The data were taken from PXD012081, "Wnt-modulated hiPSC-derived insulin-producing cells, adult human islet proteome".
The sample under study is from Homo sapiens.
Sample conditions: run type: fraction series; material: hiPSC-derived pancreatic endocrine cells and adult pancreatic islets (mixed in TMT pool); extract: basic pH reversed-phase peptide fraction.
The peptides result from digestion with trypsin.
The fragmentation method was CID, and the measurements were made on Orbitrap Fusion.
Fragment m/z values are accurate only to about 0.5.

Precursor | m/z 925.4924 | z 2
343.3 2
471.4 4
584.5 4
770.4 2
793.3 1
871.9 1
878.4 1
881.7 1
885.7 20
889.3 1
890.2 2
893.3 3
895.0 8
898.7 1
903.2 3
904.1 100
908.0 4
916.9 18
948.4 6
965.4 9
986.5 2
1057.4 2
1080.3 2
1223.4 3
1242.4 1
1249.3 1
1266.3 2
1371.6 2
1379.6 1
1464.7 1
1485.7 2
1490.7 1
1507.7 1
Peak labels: 965.4 = y8 | 1266.3 = y10 +WD | 471.4 = b2 +[+229.1629]-LQ | 584.5 = b3 +I | 770.4 = b4 +W | 885.7 = b5 +D | 986.5 = b6 +T | 1057.4 = b7 +A | 1371.6 = b10 +GQE | 948.4 = y8-17
Best candidate: [+229.1629]-LQIWDTAGQER[+0.9840]FR (40%) / [+229.1629]-IQLWDTAGQER[+0.9840]FR (15%) / [+229.1629]-LQLWDTAGQER[+0.9840]FR (15%) / [+229.1629]-LQIWDTAGQ[+0.9840]ERFR (5%)
Neutral mass: 1848.970 Da